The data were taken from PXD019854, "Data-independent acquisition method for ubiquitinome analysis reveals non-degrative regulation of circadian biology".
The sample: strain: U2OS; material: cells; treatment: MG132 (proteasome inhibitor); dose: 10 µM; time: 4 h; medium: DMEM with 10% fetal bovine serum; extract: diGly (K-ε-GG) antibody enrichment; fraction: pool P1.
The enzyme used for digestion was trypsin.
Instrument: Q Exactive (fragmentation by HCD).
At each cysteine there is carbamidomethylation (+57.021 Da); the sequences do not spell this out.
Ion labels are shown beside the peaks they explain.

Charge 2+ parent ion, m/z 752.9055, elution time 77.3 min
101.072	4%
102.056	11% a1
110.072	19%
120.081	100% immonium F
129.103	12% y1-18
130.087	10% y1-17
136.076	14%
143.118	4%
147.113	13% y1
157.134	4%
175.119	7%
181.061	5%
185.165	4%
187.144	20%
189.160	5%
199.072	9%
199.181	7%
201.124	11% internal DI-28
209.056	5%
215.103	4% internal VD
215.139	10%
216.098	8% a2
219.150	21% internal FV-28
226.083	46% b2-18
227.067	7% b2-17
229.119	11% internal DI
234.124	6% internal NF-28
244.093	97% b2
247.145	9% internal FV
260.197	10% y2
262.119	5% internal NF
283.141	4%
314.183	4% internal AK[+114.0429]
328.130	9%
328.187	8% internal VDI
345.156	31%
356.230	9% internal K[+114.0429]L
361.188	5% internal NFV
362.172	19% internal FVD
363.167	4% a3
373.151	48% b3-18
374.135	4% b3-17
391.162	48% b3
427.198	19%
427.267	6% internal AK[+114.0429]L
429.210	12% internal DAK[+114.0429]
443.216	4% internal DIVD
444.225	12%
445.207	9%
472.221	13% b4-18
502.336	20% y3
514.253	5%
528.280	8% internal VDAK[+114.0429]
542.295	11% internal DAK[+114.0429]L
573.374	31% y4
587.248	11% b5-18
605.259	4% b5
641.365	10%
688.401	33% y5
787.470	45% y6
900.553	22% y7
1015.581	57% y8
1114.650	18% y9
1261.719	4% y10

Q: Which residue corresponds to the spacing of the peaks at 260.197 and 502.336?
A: The spacing comes out at 242.139. That corresponds to lysine (K) with a diglycine remnant of ubiquitin, residue mass 242.138.

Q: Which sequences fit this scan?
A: ENFVDIVDAK[+114.0429]LK, confident, 99%

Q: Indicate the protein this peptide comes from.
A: Cytochrome c oxidase assembly factor 1 homolog (COA1, Q9GZY4), residues 79 to 90.